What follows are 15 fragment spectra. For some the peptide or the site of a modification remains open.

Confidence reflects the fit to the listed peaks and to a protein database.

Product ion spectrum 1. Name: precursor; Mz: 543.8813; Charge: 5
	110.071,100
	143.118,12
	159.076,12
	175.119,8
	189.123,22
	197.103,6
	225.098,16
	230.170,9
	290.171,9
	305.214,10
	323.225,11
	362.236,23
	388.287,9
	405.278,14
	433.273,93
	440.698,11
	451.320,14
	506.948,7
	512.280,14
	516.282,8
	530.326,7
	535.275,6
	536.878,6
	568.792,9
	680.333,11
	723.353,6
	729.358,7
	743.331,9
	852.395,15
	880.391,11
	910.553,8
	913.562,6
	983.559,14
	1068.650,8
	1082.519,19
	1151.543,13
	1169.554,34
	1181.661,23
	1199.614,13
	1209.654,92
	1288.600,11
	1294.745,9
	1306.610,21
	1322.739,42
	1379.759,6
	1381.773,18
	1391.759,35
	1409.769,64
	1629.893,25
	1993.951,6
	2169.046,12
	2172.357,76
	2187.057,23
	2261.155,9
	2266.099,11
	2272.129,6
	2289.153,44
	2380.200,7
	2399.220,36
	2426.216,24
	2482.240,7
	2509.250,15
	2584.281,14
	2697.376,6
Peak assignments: 189.123 y2 +GL; 290.171 y3 +T; 1082.519 y10; 1169.554 y11 +S; 1306.610 y12 +H; 729.358 y20+++; 362.236 b1 +(tmtpro)-G; 433.273 b2 +A; 530.326 b3 +P; 983.559 b7; 1209.654 b9 +PE; 1322.739 b10 +L; 1409.769 b11 +S; 516.282 b12+++ +H; 2289.153 b19; 2426.216 b20 +H; 2584.281 b22 +TG; 1151.543 y11-H2O; 1288.600 y12-H2O; 2169.046 y20-NH3; 2266.099 y21-NH3; 1391.759 b11-H2O; 2272.129 b19-NH3; 2509.250 b21-H2O; 405.278 a2; 1181.661 a9; 1294.745 a10; 1381.773 a11; 2261.155 a19; 159.076 int. TG; 197.103 int. SH-CO; 225.098 int. SH; 680.333 int. PAREPE; 110.071 Imm-H; 305.214 whole tag
Candidate: (tmtpro)-GAPPAREPELSHSGSERPEHTGL - firm
Theoretical neutral mass: 2714.3697 Da | Precursor error: +0.2 ppm | Share of listed intensity explained: 70%

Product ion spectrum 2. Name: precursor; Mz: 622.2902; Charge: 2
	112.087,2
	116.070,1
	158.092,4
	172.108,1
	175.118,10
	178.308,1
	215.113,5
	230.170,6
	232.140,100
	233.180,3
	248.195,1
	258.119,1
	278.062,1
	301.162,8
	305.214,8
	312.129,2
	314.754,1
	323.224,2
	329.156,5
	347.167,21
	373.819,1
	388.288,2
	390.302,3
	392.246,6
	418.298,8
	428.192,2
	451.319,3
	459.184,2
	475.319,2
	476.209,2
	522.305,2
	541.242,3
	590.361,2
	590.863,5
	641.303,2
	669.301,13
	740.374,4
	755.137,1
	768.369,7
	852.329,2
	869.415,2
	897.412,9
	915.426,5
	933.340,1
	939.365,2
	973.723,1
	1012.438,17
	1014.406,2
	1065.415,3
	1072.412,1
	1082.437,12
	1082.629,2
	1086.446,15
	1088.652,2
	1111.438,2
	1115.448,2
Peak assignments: 175.118 y1 +R; 232.140 y2 +G; 347.167 y3 +N[+0.9840]; 476.209 y4 +E; 852.329 y7 +C[+45.9877]QV; 392.246 b1 +[+304.2071]-S; 541.242 b2 +C[+45.9877]; 669.301 b3 +Q; 768.369 b4 +V; 897.412 b5 +E; 1012.438 b6 +N[+0.9840]; 158.092 y1-NH3; 215.113 y2-NH3; 329.156 y3-H2O; 459.184 y4-NH3; 641.303 a3; 740.374 a4; 869.415 a5; 278.062 int. C[+45.9877]Q; 112.087 Imm-R-NH3; 305.214 whole tag
Candidate: [+304.2071]-SC[+45.9877]QVEN[+0.9840]GR - good

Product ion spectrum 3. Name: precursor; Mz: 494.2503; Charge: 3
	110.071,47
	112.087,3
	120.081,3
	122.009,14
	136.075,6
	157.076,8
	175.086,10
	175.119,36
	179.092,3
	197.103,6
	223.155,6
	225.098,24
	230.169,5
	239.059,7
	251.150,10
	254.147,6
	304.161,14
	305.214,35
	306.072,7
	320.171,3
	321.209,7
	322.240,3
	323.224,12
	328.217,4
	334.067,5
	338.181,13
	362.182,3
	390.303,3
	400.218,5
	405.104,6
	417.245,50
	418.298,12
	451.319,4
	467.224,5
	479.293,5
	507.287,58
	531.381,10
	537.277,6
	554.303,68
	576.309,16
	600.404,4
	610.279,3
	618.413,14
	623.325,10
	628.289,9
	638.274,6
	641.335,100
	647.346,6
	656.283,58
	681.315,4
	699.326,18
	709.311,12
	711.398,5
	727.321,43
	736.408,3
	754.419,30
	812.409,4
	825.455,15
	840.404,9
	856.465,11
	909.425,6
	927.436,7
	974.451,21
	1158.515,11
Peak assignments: 175.119 y1 +R; 304.161 y2 +E; 417.245 y3 +L; 554.303 y4 +H; 641.335 y5 +S; 754.419 y6 +L; 825.455 y7 +A; 974.451 y8 +C[+45.9877]; 507.287 b1 +[+304.2071]-W[+15.9949]; 656.283 b2 +C[+45.9877]; 727.321 b3 +A; 840.404 b4 +L; 927.436 b5 +S; 400.218 y3-NH3; 537.277 y4-NH3; 623.325 y5-H2O; 736.408 y6-H2O; 638.274 b2-H2O; 709.311 b3-H2O; 909.425 b5-H2O; 479.293 a1; 628.289 a2; 699.326 a3; 812.409 a4; 197.103 int. SH-CO; 223.155 int. HL-CO; 225.098 int. SH; 251.150 int. HL; 320.171 int. LSH-H2O; 338.181 int. LSH; 467.224 int. SHLE; 110.071 Imm-H; 112.087 Imm-R-NH3; 305.214 whole tag
Candidate: [+304.2071]-W[+15.9949]C[+45.9877]ALSHLER - tentative

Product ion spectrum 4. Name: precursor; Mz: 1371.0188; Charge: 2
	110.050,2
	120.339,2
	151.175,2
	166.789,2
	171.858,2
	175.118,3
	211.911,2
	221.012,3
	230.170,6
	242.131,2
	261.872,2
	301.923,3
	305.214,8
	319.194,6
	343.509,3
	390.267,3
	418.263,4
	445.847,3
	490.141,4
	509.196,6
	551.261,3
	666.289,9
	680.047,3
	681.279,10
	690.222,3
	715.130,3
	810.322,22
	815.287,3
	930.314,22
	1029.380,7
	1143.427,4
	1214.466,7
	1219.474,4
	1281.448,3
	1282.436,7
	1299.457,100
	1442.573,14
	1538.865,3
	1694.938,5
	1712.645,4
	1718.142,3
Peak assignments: 175.118 y1 +R; 509.196 y4 +GQC[+45.9877]; 681.279 y6 +AT; 810.322 y7 +E; 1299.457 y11; 1712.645 y16; 551.261 b2 +[+304.2071]-PC[+45.9877]; 666.289 b3 +D; 815.287 b4 +C[+45.9877]; 930.314 b5 +D; 1029.380 b6 +V; 1143.427 b8 +GG; 1214.466 b9 +A; 1442.573 b11 +LD; 1281.448 y11-H2O; 1282.436 y11-NH3; 490.141 int. DPQC[+45.9877]; 690.222 int. PQC[+45.9877]DEA; 305.214 whole tag
Candidate: [+304.2071]-PC[+45.9877]DC[+45.9877]DVGGALDPQC[+45.9877]DEATGQC[+45.9877]R - good

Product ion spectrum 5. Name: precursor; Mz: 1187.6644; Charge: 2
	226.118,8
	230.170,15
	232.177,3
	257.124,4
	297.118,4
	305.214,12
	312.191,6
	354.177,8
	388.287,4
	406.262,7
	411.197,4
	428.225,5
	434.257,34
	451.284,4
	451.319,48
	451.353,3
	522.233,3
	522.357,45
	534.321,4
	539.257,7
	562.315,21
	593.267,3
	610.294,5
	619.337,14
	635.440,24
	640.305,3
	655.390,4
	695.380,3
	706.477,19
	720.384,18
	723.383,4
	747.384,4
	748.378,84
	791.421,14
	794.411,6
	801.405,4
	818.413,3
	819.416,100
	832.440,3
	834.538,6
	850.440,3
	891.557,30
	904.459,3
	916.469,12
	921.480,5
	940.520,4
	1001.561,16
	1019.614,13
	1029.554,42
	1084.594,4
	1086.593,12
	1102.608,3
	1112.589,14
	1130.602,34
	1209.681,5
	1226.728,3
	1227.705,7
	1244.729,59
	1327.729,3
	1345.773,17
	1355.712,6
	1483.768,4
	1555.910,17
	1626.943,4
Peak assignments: 451.319 y1 +K(tmtpro); 522.357 y2 +A; 635.440 y3 +L; 706.477 y4 +A; 834.538 y5 +Q; 891.557 y6 +G; 1019.614 y7 +Q; 1244.729 y9 +PQ; 1345.773 y10 +T; 1555.910 y12 +PI; 1626.943 y13 +A; 434.257 b1 +(tmtpro)-E; 562.315 b2 +Q; 619.337 b3 +G; 748.378 b4 +Q(deam); 819.416 b5 +A; 916.469 b6 +P; 1029.554 b7 +I; 1130.602 b8 +T; 1355.712 b10 +PQ; 1483.768 b11 +Q; 1227.705 y9-NH3; 801.405 b5-H2O; 1112.589 b8-H2O; 406.262 a1; 534.321 a2; 720.384 a4; 791.421 a5; 1001.561 a7; 1102.608 a8; 226.118 int. PQ; 257.124 int. QQ; 312.191 int. PIT; 354.177 int. PQQ; 411.197 int. PQQG; 539.257 int. PQQGQ; 610.294 int. PQQGQA; 305.214 whole tag
Candidate: (tmtpro)-EQGQ(deam)APITPQQGQALAK(tmtpro) - firm
Theoretical neutral mass: 2373.3149 Da | Precursor error: -0.3 ppm | Share of listed intensity explained: 87%

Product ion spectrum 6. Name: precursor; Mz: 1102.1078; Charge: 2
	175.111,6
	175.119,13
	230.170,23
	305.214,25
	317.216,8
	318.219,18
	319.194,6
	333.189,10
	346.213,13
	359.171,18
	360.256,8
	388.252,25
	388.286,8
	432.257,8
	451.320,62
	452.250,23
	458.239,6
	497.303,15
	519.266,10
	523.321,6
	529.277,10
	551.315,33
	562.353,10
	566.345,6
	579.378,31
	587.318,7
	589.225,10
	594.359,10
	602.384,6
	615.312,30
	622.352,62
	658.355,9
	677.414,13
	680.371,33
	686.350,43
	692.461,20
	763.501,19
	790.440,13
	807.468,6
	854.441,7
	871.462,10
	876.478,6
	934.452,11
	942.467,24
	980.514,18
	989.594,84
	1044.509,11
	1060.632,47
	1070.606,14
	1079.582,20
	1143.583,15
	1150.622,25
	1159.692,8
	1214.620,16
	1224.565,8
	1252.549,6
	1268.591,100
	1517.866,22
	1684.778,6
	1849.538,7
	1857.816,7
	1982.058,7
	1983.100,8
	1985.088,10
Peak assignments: 451.320 y1 +K(tmtpro); 579.378 y2 +Q; 692.461 y3 +L; 763.501 y4 +A; 989.594 y6 +PE; 1060.632 y7 +A; 1159.692 y8 +V; 1517.866 y11 +PAW(kyn); 876.478 y13++ +YA; 452.250 b1 +(tmtpro)-M(ox); 615.312 b2 +Y; 686.350 b3 +A; 854.441 b5 +PA; 1044.509 b6 +W(kyn); 1143.583 b7 +V; 1214.620 b8 +A; 562.353 y2-NH3; 551.315 b2-CH4SO; 622.352 b3-CH4SO; 790.440 b5-CH4SO; 980.514 b6-CH4SO; 1079.582 b7-CH4SO; 1150.622 b8-CH4SO; 587.318 a2; 658.355 a3; 359.171 int. PAW(kyn); 458.239 int. PAW(kyn)V; 529.277 int. PAW(kyn)VA; 305.214 whole tag
Candidate: (tmtpro)-M(ox)YAPAW(kyn)VAPEALQK(tmtpro) - good
Theoretical neutral mass: 2202.2004 Da | Precursor error: +0.3 ppm | Share of listed intensity explained: 59%

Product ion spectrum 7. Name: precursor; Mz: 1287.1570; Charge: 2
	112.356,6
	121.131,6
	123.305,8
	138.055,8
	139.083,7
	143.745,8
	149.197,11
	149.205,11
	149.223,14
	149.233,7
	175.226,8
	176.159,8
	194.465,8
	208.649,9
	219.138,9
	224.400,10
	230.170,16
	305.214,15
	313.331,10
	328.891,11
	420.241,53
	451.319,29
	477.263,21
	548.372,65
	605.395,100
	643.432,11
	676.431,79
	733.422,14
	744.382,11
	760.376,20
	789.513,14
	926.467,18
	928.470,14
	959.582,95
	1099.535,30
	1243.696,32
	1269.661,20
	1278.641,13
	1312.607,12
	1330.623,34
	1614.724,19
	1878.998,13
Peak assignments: 451.319 y1 +K(tmtpro); 548.372 y2 +P; 605.395 y3 +G; 676.431 y4 +A; 789.513 y5 +I; 959.582 y7 +P(ox)G; 1243.696 y10 +P(ox)GN; 420.241 b1 +(tmtpro)-D; 477.263 b2 +G; 760.376 b5 +P(ox)P(ox)G; 928.470 b7 +PA; 1099.535 b9 +GN; 1330.623 b12 +SGS; 1614.724 b15 +P(ox)GN; 1312.607 b12-H2O; 1278.641 parent-NH3++; 305.214 whole tag
Candidate: (tmtpro)-DGP(ox)P(ox)GPAGNSGSP(ox)GNP(ox)GIAGPK(tmtpro) - tentative; alternatively (tmtpro)-DGPP(ox)GP(ox)AGNSGSP(ox)GNP(ox)GIAGPK(tmtpro) - speculative
The fragments leave the site open.

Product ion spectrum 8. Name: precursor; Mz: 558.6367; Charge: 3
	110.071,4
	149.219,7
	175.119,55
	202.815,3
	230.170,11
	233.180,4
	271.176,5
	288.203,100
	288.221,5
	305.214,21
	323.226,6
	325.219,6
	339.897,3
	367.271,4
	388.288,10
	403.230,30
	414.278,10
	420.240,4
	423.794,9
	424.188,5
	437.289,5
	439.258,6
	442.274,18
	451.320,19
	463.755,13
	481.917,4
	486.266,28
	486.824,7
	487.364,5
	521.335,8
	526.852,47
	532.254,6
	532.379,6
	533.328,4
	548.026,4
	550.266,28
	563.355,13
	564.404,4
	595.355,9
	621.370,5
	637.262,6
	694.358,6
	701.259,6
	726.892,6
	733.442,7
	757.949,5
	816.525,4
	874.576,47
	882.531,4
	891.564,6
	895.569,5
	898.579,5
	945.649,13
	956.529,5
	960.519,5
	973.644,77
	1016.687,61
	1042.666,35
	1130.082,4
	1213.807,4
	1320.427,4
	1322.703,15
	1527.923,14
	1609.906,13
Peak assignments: 175.119 y1 +R; 288.203 y2 +L; 403.230 y3 +D; 550.266 y4 +M[+15.9949]; 442.274 b1 +[+304.2071]-H; 874.576 b2 +K[+304.2071]; 973.644 b3 +V; 271.176 y2-NH3; 486.266 y4-CH4SO; 532.254 y4-H2O; 414.278 a1; 945.649 a3; 532.379 int. K[+304.2071]V; 110.071 Imm-H; 305.214 whole tag
Candidate: [+304.2071]-HK[+304.2071]VC[+45.9877]M[+15.9949]DLR isolated at M+2 - fair

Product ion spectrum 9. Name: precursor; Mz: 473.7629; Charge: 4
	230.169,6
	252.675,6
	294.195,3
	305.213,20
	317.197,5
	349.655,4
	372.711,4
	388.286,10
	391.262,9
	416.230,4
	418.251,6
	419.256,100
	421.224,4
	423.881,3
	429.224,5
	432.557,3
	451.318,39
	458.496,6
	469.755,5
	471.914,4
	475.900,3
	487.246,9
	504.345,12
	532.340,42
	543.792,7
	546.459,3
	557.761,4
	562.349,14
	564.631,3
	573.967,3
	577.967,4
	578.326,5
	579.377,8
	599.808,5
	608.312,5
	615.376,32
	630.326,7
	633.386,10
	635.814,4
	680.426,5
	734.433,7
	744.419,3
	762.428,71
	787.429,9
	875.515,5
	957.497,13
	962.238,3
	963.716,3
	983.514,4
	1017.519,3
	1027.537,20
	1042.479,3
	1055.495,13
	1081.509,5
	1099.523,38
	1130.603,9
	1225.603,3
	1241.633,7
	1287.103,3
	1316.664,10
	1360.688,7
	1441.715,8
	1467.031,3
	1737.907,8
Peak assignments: 451.318 y1 +K(tmtpro); 579.377 y2 +Q; 680.426 y3 +T; 1017.519 y6 +AD(ca)L; 1130.603 y7 +I; 630.326 y8++ +E; 1360.688 y9 +T; 419.256 b1 +(tmtpro)-N; 532.340 b2 +I; 633.386 b3 +T; 762.428 b4 +E; 875.515 b5 +I; 1099.523 b7 +AD(ca); 1441.715 b10 +LTQ; 562.349 y2-NH3; 1241.633 y8-H2O; 615.376 b3-H2O; 744.419 b4-H2O; 1081.509 b7-H2O; 391.262 a1; 504.345 a2; 734.433 a4; 305.213 whole tag
Candidate: (tmtpro)-NITEIADLTQK(tmtpro) with a calcium ion in place of two protons (+37.947 Da); the site is not settled - good

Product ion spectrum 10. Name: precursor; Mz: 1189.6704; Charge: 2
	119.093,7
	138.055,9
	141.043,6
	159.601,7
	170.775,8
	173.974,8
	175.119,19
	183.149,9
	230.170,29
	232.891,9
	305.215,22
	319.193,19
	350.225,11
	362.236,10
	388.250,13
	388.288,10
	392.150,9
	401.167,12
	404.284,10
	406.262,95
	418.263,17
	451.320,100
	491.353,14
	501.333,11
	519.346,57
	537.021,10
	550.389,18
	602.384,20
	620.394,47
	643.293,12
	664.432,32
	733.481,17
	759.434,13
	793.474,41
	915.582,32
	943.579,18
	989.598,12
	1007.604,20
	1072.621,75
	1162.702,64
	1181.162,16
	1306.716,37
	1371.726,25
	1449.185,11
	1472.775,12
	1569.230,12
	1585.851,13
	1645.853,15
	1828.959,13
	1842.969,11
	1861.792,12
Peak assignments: 451.320 y1 +K(tmtpro); 550.389 y2 +V; 664.432 y3 +N; 793.474 y4 +E; 1007.604 y6 +TI; 1306.716 y9 +PSD; 1645.853 y12 +E(-h2o)VE; 406.262 b1 +(tmtpro)-T; 519.346 b2 +I; 620.394 b3 +T; 733.481 b4 +L; 943.579 b6 +E(-h2o)V; 1072.621 b7 +E; 1371.726 b10 +PSD; 1472.775 b11 +T; 1585.851 b12 +I; 1828.959 b14 +EN; 989.598 y6-H2O; 1842.969 y14-NH3; 501.333 b2-H2O; 602.384 b3-H2O; 491.353 a2; 915.582 a6; 1181.162 parent-NH3++; 401.167 int. PSDT; 643.293 int. PSDTIE; 305.215 whole tag
Candidate: (tmtpro)-TITLE(-h2o)VEPSDTIENVK(tmtpro) - good
Theoretical neutral mass: 2377.3238 Da | Precursor error: +1.0 ppm | Share of listed intensity explained: 71%

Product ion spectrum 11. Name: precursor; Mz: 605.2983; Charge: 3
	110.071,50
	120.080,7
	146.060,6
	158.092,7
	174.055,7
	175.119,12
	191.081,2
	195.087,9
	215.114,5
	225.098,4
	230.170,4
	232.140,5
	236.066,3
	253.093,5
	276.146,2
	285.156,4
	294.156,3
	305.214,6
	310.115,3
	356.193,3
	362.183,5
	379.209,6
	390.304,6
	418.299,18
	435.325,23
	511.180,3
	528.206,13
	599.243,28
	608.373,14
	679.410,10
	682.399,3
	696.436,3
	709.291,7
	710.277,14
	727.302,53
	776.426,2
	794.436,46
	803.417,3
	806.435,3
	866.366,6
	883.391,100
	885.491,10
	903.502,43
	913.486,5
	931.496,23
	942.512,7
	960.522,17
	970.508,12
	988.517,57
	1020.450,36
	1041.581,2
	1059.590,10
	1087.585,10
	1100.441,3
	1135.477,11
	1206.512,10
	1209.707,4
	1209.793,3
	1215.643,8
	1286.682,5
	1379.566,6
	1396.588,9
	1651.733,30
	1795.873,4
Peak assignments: 175.119 y1 +R; 232.140 y2 +G; 379.209 y3 +F; 528.206 y4 +C[+45.9877]; 599.243 y5 +A; 727.302 y6 +Q; 883.391 y8 +GV; 1020.450 y9 +H; 1135.477 y10 +D; 1206.512 y11 +A; 1396.588 y12 +W[+3.9949]; 418.299 b1 +[+304.2071]-L; 608.373 b2 +W[+3.9949]; 679.410 b3 +A; 794.436 b4 +D; 931.496 b5 +H; 988.517 b6 +G; 1087.585 b7 +V; 1215.643 b8 +Q; 1286.682 b9 +A; 158.092 y1-NH3; 215.114 y2-NH3; 362.183 y3-NH3; 511.180 y4-NH3; 710.277 y6-NH3; 866.366 y8-NH3; 1379.566 y12-NH3; 776.426 b4-H2O; 913.486 b5-H2O; 970.508 b6-H2O; 390.304 a1; 903.502 a5; 960.522 a6; 1059.590 a7; 195.087 int. HG; 225.098 int. DH-CO; 253.093 int. DH; 285.156 int. GVQ; 294.156 int. HGV; 310.115 int. DHG; 356.193 int. GVQA; 110.071 Imm-H; 120.080 Imm-F; 305.214 whole tag
Candidate: [+304.2071]-LW[+3.9949]ADHGVQAC[+45.9877]FGR - tentative

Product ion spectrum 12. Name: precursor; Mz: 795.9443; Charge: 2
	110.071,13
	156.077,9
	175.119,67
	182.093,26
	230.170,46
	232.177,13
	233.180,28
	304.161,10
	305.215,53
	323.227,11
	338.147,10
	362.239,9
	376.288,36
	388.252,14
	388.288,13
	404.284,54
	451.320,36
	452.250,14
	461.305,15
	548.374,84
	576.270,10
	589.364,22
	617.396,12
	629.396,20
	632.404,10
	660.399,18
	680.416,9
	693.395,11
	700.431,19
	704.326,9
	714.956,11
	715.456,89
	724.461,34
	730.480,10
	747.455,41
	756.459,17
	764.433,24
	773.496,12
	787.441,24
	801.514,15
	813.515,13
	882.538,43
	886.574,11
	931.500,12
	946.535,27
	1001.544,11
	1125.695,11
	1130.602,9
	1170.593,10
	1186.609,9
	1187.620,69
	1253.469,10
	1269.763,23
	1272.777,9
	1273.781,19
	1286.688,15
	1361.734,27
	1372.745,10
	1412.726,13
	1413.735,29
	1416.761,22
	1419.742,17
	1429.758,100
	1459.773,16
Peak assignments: 175.119 y1 +R; 304.161 y2 +E; 576.270 y5 +GNT; 931.500 y8 +LLQ(deam); 1130.602 y10 +QA; 1187.620 y11 +G; 404.284 b1 +(tmtpro)-V; 461.305 b2 +G; 589.364 b3 +Q; 660.399 b4 +A; 773.496 b5 +L; 886.574 b6 +L; 1416.761 b11; 1170.593 y11-NH3; 756.459 b5-NH3; 376.288 a1; 632.404 a4; 787.441 parent-NH3++; 305.215 whole tag
Candidate: (tmtpro)-VGQALLQ(deam)GNTER - good; alternatively (tmtpro)-VGQALLQGN(deam)TER - speculative
The fragments leave the site open.
Theoretical neutral mass: 1589.8698 Da | Precursor error: +2.7 ppm | Share of listed intensity explained: 32%

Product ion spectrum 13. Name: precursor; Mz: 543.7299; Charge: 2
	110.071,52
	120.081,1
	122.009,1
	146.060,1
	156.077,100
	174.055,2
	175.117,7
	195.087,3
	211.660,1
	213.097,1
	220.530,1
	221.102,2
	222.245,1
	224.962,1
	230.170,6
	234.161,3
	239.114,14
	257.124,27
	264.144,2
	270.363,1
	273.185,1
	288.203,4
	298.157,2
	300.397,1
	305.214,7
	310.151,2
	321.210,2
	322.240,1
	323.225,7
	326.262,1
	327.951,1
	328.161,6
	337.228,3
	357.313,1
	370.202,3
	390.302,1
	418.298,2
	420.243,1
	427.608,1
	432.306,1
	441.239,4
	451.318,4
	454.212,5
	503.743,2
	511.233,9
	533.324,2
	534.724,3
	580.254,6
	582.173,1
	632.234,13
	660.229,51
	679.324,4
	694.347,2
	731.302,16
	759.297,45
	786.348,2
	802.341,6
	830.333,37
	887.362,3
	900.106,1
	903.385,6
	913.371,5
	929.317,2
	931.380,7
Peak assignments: 156.077 y1 +H; 257.124 y2 +T; 328.161 y3 +A; 454.212 b1 +[+304.2071]-C[+45.9877]; 511.233 b2 +G; 660.229 b3 +C[+45.9877]; 759.297 b4 +V; 830.333 b5 +A; 931.380 b6 +T; 239.114 y2-H2O; 310.151 y3-H2O; 913.371 b6-H2O; 632.234 a3; 731.302 a4; 802.341 a5; 903.385 a6; 534.724 parent-H2O++; 110.071 Imm-H; 305.214 whole tag
Candidate: [+304.2071]-C[+45.9877]GC[+45.9877]VATH - good

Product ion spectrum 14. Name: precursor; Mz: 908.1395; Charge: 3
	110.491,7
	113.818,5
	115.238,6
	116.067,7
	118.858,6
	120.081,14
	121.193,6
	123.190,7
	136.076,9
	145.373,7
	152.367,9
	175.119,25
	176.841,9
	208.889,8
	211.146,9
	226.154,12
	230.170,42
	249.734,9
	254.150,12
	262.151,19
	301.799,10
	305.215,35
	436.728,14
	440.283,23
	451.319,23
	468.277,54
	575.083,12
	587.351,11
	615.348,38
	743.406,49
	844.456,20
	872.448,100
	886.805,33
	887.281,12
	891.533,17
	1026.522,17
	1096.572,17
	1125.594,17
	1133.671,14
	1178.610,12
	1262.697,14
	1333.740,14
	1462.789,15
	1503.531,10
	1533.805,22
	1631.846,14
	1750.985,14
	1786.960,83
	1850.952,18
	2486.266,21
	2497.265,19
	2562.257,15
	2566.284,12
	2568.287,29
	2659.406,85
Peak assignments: 175.119 y1 +R; 262.151 y2 +S; 1850.952 y14; 468.277 b1 +(tmtpro)-Y; 615.348 b2 +F; 743.406 b3 +Q; 872.448 b4 +E; 1026.522 b6 +PG; 1125.594 b7 +V; 891.533 y5-CH4SO; 1262.697 y8-CH4SO; 1333.740 y9-CH4SO; 1462.789 y10-CH4SO; 1786.960 y14-CH4SO; 1178.610 b8-H2O; 440.283 a1; 587.351 a2; 844.456 a4; 886.805 parent-CH4SO+++; 254.150 int. PGV; 120.081 Imm-F; 136.076 Imm-Y; 305.215 whole tag
Candidate: (tmtpro)-YFQEPGVAEAELEK(tmtpro)NM(ox)SR - good
Theoretical neutral mass: 2721.3929 Da | Precursor error: +1.4 ppm | Share of listed intensity explained: 57%

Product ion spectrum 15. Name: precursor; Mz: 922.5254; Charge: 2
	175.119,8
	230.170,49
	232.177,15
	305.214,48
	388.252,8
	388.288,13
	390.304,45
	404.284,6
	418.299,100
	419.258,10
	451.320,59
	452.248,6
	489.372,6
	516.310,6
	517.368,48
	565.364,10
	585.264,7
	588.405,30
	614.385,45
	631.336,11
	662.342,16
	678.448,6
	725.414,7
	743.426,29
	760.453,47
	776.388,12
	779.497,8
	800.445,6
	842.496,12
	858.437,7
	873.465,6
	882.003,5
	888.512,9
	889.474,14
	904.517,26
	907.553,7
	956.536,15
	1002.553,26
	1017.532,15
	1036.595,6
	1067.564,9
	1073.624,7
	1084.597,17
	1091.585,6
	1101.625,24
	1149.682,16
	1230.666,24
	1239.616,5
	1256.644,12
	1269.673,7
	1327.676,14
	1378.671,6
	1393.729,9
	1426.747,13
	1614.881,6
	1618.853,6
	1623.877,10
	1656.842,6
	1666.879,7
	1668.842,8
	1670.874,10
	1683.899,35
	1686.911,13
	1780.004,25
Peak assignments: 451.320 y1 +K(tmtpro); 614.385 y2 +Y; 743.426 y3 +E; 842.496 y4 +V; 956.536 y5 +N; 1084.597 y6 +Q; 1256.644 y8 +GD; 1327.676 y9 +A; 1426.747 y10 +V; 418.299 b1 +(tmtpro)-I; 517.368 b2 +V; 588.405 b3 +A; 760.453 b5 +GD; 888.512 b6 +Q; 1002.553 b7 +N; 1101.625 b8 +V; 1230.666 b9 +E; 1393.729 b10 +Y; 725.414 y3-H2O; 1067.564 y6-NH3; 1239.616 y8-NH3; 390.304 a1; 489.372 a2; 1073.624 a8; 305.214 whole tag
Candidate: (tmtpro)-IVAGDQNVEYK(tmtpro) - firm
Theoretical neutral mass: 1843.0337 Da | Precursor error: +1.4 ppm | Share of listed intensity explained: 60%

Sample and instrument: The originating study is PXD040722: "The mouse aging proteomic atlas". Sample from Mus musculus. Proteomic atlas of aging across eight mouse tissues (aorta, brain, heart, kidney, liver, lung, gastrocnemius muscle, abdominal skin) from male mice aged 6, 15, 24 and 30 months, with 4 biological replicates per age. Whole-tissue lysates and, for five tissues, a low-soluble protein-enriched fraction were analysed with TMT16plex labelling, so each multiplexed run combines all ages. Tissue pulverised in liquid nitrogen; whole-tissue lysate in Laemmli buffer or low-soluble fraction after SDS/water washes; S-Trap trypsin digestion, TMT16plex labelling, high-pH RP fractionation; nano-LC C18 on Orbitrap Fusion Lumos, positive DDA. Digestion enzyme: trypsin. Data were collected on Orbitrap Fusion Lumos.